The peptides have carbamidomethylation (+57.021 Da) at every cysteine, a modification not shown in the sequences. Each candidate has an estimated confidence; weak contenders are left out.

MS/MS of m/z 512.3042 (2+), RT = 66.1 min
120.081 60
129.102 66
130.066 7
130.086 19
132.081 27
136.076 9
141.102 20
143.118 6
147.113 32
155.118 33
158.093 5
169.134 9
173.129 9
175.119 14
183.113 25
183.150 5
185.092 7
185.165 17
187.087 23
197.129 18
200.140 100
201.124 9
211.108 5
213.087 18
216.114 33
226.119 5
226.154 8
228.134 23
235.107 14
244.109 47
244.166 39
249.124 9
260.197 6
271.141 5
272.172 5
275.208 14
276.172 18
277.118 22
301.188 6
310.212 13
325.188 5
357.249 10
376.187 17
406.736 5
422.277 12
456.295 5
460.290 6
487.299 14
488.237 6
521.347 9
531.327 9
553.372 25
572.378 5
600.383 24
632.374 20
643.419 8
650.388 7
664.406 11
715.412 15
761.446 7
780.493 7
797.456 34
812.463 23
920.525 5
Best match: GWVQPVLPK [very strong, 99%]
Mods: none
Chemical formula: C50H78N12O11
Calculated monoisotopic mass: 1022.5913 Da
Precursor error: +2.5 ppm
Cleavages seen: 5 of 8
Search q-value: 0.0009
Observed mass: 1022.594 Da
Residues the ladder does not order: G1-W2, V3-Q4, P5-V6
Annotated peaks:
120.081 60 n/a
129.102 66 y1-H2O+
130.066 7 n/a
130.086 19 y1-NH3+
132.081 27 n/a
136.076 9 n/a
141.102 20 n/a
143.118 6 n/a
147.113 32 y1+
155.118 33 n/a
158.093 5 n/a
169.134 9 n/a
173.129 9 n/a
175.119 14 n/a
183.113 25 n/a
183.150 5 n/a
185.092 7 n/a
185.165 17 n/a
187.087 23 n/a
197.129 18 n/a
200.140 100 n/a
201.124 9 n/a
211.108 5 n/a
213.087 18 n/a
216.114 33 a2+
226.119 5 n/a
226.154 8 y2-H2O+
228.134 23 n/a
235.107 14 n/a
244.109 47 b2+
244.166 39 y2+
249.124 9 n/a
260.197 6 n/a
271.141 5 n/a
272.172 5 n/a
275.208 14 n/a
276.172 18 n/a
277.118 22 n/a
301.188 6 n/a
310.212 13 internal PVL
325.188 5 internal VQP
357.249 10 y3+
376.187 17 n/a
406.736 5 n/a
422.277 12 n/a
456.295 5 n/a
460.290 6 n/a
487.299 14 n/a
488.237 6 n/a
521.347 9 n/a
531.327 9 n/a
553.372 25 y5+
572.378 5 n/a
600.383 24 n/a
632.374 20 n/a
643.419 8 n/a
650.388 7 n/a
664.406 11 y6-NH3+
715.412 15 n/a
761.446 7 n/a
780.493 7 y7+
797.456 34 n/a
812.463 23 n/a
920.525 5 n/a

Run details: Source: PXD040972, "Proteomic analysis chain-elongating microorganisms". Recorded for this sample: organism: Clostridium kluyveri-dominated enrichment culture; material: cell pellet; medium: mineral medium. The digesting enzyme was trypsin. Instrument: Q Exactive (fragmentation by HCD).